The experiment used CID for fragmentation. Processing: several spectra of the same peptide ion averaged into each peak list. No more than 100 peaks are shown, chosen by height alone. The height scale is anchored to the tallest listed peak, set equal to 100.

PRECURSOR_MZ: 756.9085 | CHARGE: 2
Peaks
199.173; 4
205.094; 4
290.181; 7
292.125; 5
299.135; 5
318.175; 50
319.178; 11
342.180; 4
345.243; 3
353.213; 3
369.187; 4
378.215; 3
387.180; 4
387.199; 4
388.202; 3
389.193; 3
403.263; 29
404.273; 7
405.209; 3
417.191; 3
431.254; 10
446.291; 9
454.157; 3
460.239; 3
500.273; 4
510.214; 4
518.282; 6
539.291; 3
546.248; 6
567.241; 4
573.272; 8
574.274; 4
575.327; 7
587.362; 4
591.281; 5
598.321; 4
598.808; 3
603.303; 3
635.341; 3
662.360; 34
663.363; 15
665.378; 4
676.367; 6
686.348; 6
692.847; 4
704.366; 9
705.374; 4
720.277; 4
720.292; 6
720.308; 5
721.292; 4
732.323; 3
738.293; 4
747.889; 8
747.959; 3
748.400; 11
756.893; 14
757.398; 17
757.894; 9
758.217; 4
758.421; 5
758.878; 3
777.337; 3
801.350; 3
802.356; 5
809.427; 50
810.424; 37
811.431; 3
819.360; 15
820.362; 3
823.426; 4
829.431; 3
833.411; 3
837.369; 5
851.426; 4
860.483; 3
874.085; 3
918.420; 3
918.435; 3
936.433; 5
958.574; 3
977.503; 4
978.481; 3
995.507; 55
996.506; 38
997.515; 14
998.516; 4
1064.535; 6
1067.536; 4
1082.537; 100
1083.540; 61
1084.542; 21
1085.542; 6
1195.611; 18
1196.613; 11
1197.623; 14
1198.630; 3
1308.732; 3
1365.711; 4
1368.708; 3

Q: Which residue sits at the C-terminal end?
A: Lysine (K)

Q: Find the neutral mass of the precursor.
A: The m/z less the proton mass (1.00728), all multiplied by 2, is 1511.802 Da.

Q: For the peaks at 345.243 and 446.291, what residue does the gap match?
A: The residue matching the gap of 101.048 is threonine (T), residue mass 101.048.

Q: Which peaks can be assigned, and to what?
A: 345.24 y3, 446.29 y4, 575.33 y5, 662.36 y6, 809.43 y7, 405.21 y7^2+, 995.51 y8, 1082.54 y9, 1195.61 y10, 598.32 y10^2+, 1308.73 y11, 1365.71 y12, 205.09 b2, 318.18 b3, 431.25 b4, 518.28 b5, 704.37 b6, 851.43 b7, 977.50 y8-H2O, 978.48 y8-NH3, 1064.54 y9-H2O, 500.27 b5-H2O, 686.35 b6-H2O, 833.41 b7-H2O, 290.18 a3, 403.26 a4, 676.37 a6, 823.43 a7, 747.89 precursor-H2O^2+, 748.40 precursor-NH3^2+, 756.89 precursor^2+, 369.19 int. ISW-H2O, 387.20 int. ISW, 417.19 int. SETV, 319.18 b3 iso1, 404.27 a4 iso1, 663.36 y6 iso1, 705.37 b6 iso1, 757.40 precursor^2+ iso1, 757.89 precursor^2+ iso2, 810.42 y7 iso1, 811.43 y7 iso2, 996.51 y8 iso1, 997.52 y8 iso2, 998.52 y8 iso3, 1083.54 y9 iso1, 1084.54 y9 iso2, 1085.54 y9 iso3, 1196.61 y10 iso1, 1197.62 y10 iso2, 1198.63 y10 iso3

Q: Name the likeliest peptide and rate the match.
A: FGLISWFSETVVK
Estimated probability: 99%

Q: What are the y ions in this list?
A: y3, y4, y5, y6, y7, y8, y9, y10, y11 and y12.

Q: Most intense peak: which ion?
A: The m/z 1082.537 peak is y9, meaning the last 9 residues (SWFSETVVK), charge 1+.